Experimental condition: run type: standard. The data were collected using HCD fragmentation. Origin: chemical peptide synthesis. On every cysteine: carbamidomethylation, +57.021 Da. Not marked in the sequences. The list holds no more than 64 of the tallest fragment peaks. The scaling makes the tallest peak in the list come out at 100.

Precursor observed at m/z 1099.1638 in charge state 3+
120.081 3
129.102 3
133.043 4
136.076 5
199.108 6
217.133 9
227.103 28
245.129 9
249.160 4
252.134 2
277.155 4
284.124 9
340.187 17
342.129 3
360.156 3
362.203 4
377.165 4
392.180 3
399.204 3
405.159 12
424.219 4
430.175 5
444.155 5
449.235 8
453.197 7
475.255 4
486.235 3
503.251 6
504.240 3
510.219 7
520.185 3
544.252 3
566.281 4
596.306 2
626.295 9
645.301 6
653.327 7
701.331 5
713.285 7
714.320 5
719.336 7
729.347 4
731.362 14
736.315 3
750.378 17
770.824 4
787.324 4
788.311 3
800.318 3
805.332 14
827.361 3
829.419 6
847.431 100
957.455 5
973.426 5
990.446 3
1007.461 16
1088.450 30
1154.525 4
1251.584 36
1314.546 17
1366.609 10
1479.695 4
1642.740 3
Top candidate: KCSPATCPADPEPELYLDPFCPPGFSSQK, confident
Mods: only the fixed ones; Monoisotopic mass: 3294.4672 Da; Mass error: +0.7 ppm; Backbone bonds with an ion: 19 of 28; Observed mass: 3294.470 Da
Fragment assignments:
mz,ion
120.081,imm(F)
129.102,y1-H2O
133.043,imm(C(cam))
136.076,imm(Y)
199.108,internal PE-CO
217.133,internal PF-CO
227.103,internal PE
245.129,internal PF
249.160,internal LY-CO
252.134,internal PPG
277.155,internal LY
284.124,internal PAD
340.187,internal PEL
342.129,internal DPE
360.156,internal DPF
362.203,y3
392.180,internal YLD
399.204,internal PPGF
405.159,internal PFC
424.219,y8²⁺
430.175,internal PATC
444.155,internal CPAD
449.235,y4
453.197,internal PEPE
486.235,internal PPGFS
503.251,internal PELY
504.240,y9²⁺
510.219,internal PADPE
520.185,internal DPFC
544.252,b5
566.281,internal PEPEL
596.306,y5
626.295,y11²⁺
645.301,b6
653.327,y6
729.347,internal PEPELY
731.362,internal PELYLD
750.378,y7
770.824,b14²⁺
787.324,b7-H2O
788.311,b7-NH3
805.332,b7
827.361,b15²⁺
829.419,y8-H2O
847.431,y8
973.426,b9
1007.461,y9
1088.450,b10
1154.525,y10
1251.584,y11
1314.546,b12
1366.609,y12
1479.695,y13